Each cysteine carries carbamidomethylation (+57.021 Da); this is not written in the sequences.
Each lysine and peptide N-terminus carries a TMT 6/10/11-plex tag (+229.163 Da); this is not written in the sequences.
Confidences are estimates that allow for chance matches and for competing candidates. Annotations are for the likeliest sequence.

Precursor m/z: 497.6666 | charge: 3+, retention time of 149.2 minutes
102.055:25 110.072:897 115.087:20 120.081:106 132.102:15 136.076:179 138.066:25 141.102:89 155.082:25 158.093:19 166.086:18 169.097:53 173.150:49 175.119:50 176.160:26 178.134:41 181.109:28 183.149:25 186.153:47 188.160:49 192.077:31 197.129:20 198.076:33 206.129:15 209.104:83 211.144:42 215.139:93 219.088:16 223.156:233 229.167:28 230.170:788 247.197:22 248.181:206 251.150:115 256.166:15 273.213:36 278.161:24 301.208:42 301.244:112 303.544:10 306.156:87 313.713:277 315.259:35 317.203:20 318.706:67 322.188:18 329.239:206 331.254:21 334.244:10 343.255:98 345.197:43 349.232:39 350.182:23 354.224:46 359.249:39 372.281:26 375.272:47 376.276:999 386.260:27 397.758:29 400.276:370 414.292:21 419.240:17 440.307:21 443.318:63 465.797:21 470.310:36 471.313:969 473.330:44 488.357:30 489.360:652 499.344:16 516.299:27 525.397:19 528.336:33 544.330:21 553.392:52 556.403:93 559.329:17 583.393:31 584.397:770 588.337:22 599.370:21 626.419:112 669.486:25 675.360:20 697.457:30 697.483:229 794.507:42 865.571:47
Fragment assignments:
- 376.28: y1
- 489.36: y2
- 626.42: y3
- 313.71: y3^2+
- 697.46: y4
- 349.23: y4^2+
- 794.51: y5
- 397.76: y5^2+
- 329.24: b1
- 400.28: b2
- 471.31: b3
- 584.40: b4
- 697.48: b5
- 865.57: b7
- 359.25: y1-17
- 301.24: a1
- 372.28: a2
- 443.32: a3
- 556.40: a4
- 669.49: a5
- 141.10: int. PA-28
- 169.10: int. PA
- 181.11: int. AH-28
- 183.15: int. LP-28
- 209.10: int. AH
- 211.14: int. LP
- 223.16: int. HI-28
- 251.15: int. HI
- 256.17: int. AAL
- 306.16: int. PAH
- 322.19: int. AHI
- 419.24: int. LPAH
- 110.07: H immonium
- 230.17: intact tag
Peptide: VAALLPAHIK
Conf.: 99%
Intensity explained: 78% | Bonds covered: 9 of 9 | Neutral mass: 1489.978 Da | Order not fixed by the main ion series: none

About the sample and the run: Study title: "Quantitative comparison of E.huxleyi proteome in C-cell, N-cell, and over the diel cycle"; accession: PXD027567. The sample material stems from Emiliania huxleyi. The digest was prepared with trypsin. The peptide ions were fragmented by HCD; the mass spectrometer was Q Exactive HF.